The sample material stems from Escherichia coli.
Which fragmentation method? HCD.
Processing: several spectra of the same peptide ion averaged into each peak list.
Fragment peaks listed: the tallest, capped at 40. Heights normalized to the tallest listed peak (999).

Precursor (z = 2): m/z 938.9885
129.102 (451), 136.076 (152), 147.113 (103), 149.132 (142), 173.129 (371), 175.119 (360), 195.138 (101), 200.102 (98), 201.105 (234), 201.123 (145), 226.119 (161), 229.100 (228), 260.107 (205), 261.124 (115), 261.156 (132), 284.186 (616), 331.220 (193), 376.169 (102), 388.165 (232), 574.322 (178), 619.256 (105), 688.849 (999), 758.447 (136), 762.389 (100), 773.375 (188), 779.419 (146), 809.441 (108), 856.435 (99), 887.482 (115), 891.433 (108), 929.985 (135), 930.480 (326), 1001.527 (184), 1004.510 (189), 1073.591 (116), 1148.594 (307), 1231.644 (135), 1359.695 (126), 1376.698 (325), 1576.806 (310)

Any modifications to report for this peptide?
No, none to report.

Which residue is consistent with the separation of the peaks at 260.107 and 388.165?
Subtraction gives 128.058, which matches the residue mass of glutamine (Q) (128.059).

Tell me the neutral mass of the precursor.
Neutral mass: 1875.962 Da; formula: (m/z − 1.00728) × 2.

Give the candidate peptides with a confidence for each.
#1 MQQLQNIIETAFERR (99%)

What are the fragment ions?
175.119 y1, 260.107 b2, 331.220 y2, 388.165 b3, 762.389 y6-17, 779.419 y6, 809.441 y13^2+, 856.435 b7, 891.433 y7-17, 929.985 prec-18^2+, 930.480 prec-17^2+, 1004.510 y8-17, 1231.644 y10-17, 1359.695 y11-17

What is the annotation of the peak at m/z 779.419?
You are looking at y6 at m/z 779.419, which corresponds to the last 6 residues (TAFERR), charge 1+.